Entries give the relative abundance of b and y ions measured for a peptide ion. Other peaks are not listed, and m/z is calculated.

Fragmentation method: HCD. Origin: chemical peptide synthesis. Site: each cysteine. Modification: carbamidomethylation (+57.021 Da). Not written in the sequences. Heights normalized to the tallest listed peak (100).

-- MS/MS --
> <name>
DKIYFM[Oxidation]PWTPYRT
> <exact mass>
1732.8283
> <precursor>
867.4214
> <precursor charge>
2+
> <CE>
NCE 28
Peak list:
ion 244.13: 52 b2;
ion 276.17: 3 y2;
ion 357.21: 51 b3;
ion 439.23: 1 y3;
ion 460.73: 2 y7^2;
ion 520.28: 23 b4;
ion 534.25: 2 y8^2;
ion 536.28: 45 y4;
ion 607.79: 2 y9^2;
ion 637.33: 16 y5;
ion 667.34: 16 b5;
ion 689.32: 2 y10^2;
ion 745.86: 4 y11^2;
ion 807.89: 7 b12^2;
ion 809.91: 11 y12^2;
ion 814.38: 19 b6;
ion 823.41: 5 y6;
ion 911.43: 1 b7;
ion 920.46: 100 y7;
ion 1067.50: 26 y8;
ion 1097.51: 3 b8;
ion 1198.56: 5 b9;
ion 1214.57: 27 y9;
ion 1377.63: 22 y10;
ion 1490.71: 2 y11

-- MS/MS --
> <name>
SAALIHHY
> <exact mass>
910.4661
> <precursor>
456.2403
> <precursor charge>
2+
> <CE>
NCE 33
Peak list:
ion 159.08: 86 b2;
ion 182.08: 8 y1;
ion 230.11: 51 b3;
ion 285.15: 4 y4^2;
ion 319.14: 100 y2;
ion 341.69: 13 y5^2;
ion 343.20: 7 b4;
ion 377.21: 15 y6^2;
ion 412.72: 5 y7^2;
ion 456.20: 53 y3;
ion 569.28: 35 y4;
ion 593.34: 2 b6;
ion 682.37: 24 y5;
ion 753.40: 37 y6;
ion 824.44: 3 y7

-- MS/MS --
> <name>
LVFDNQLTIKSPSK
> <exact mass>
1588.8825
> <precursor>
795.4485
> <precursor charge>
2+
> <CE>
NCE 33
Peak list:
ion 147.11: 29 y1;
ion 213.16: 95 b2;
ion 234.14: 20 y2;
ion 331.20: 86 y3;
ion 360.23: 3 b3;
ion 418.23: 100 y4;
ion 475.26: 9 b4;
ion 501.30: 3 y9^2;
ion 546.32: 58 y5;
ion 558.32: 18 y10^2;
ion 589.30: 8 b5;
ion 615.84: 17 y11^2;
ion 659.41: 32 y6;
ion 689.37: 77 y12^2;
ion 717.36: 11 b6;
ion 738.91: 18 y13^2;
ion 760.46: 70 y7;
ion 873.54: 50 y8;
ion 931.49: 3 b8;
ion 1001.60: 14 y9;
ion 1115.64: 26 y10;
ion 1230.67: 27 y11;
ion 1259.70: 8 b11;
ion 1377.74: 45 y12

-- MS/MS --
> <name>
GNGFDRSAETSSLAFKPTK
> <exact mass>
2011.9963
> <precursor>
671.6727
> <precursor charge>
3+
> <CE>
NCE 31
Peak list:
ion 147.11: 54 y1;
ion 172.07: 15 b2;
ion 248.16: 9 y2;
ion 345.21: 85 y3;
ion 346.21: 19 y6^2;
ion 402.75: 16 y7^2;
ion 446.27: 12 y8^2;
ion 473.31: 21 y4;
ion 518.23: 12 b10^2;
ion 605.26: 7 b12^2;
ion 620.38: 46 y5;
ion 661.80: 8 b13^2;
ion 691.41: 100 y6;
ion 804.50: 33 y7;
ion 805.36: 18 b8;
ion 891.53: 35 y8;
ion 921.47: 41 y17^2;
ion 934.40: 38 b9;
ion 978.56: 20 y9;
ion 1035.45: 13 b10;
ion 1079.61: 10 y10;
ion 1122.48: 8 b11;
ion 1209.51: 22 b12

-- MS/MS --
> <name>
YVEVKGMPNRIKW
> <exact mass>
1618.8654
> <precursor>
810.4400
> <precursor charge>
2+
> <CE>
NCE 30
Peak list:
ion 205.10: 7 y1;
ion 263.14: 51 b2;
ion 333.19: 10 y2;
ion 392.18: 80 b3;
ion 491.25: 20 b4;
ion 565.32: 20 y9^2;
ion 614.85: 17 y10^2;
ion 619.34: 5 b5;
ion 644.35: 5 b11^2;
ion 676.37: 10 b6;
ion 679.37: 22 y11^2;
ion 708.40: 44 b12^2;
ion 728.91: 7 y12^2;
ion 807.41: 12 b7;
ion 813.47: 51 y6;
ion 944.51: 17 y7;
ion 1001.53: 100 y8;
ion 1129.63: 46 y9;
ion 1228.70: 15 y10;
ion 1287.69: 5 b11;
ion 1357.74: 12 y11

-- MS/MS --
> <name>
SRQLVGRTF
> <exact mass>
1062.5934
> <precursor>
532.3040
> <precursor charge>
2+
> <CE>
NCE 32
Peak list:
ion 166.09: 61 y1;
ion 244.14: 30 b2;
ion 267.13: 39 y2;
ion 399.24: 100 b7^2;
ion 423.24: 9 y3;
ion 449.76: 30 b8^2;
ion 480.26: 96 y4;
ion 485.28: 17 b4;
ion 488.79: 13 y8^2;
ion 579.32: 70 y5;
ion 584.35: 65 b5;
ion 641.37: 22 b6;
ion 692.41: 61 y6;
ion 820.47: 100 y7

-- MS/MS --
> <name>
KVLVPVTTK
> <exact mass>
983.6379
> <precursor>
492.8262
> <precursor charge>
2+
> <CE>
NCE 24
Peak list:
ion 147.11: 6 y1;
ion 228.17: 14 b2;
ion 248.16: 5 y2;
ion 341.25: 6 b3;
ion 349.21: 4 y3;
ion 440.32: 16 b4;
ion 545.33: 43 y5;
ion 644.40: 21 y6;
ion 757.48: 100 y7;
ion 838.54: 5 b8;
ion 856.55: 68 y8

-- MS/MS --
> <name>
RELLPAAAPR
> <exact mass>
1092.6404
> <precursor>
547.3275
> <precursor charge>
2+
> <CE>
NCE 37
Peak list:
ion 175.12: 46 y1;
ion 272.17: 29 y2;
ion 286.15: 15 b2;
ion 291.67: 6 y6^2;
ion 305.19: 13 b5^2;
ion 340.71: 6 b6^2;
ion 343.21: 8 y3;
ion 376.23: 4 b7^2;
ion 399.24: 8 b3;
ion 414.25: 9 y4;
ion 485.28: 6 y5;
ion 512.32: 29 b4;
ion 582.34: 100 y6;
ion 680.41: 40 b6;
ion 695.42: 27 y7;
ion 751.45: 51 b7;
ion 808.50: 50 y8;
ion 822.48: 68 b8;
ion 919.54: 14 b9;
ion 937.55: 53 y9

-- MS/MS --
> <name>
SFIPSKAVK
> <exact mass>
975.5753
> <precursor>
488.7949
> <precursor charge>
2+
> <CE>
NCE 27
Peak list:
ion 147.11: 3 y1;
ion 235.11: 53 b2;
ion 315.20: 8 y6^2;
ion 317.22: 1 y3;
ion 348.19: 9 b3;
ion 371.74: 13 y7^2;
ion 532.35: 2 y5;
ion 629.40: 100 y6;
ion 742.48: 18 y7;
ion 830.48: 2 b8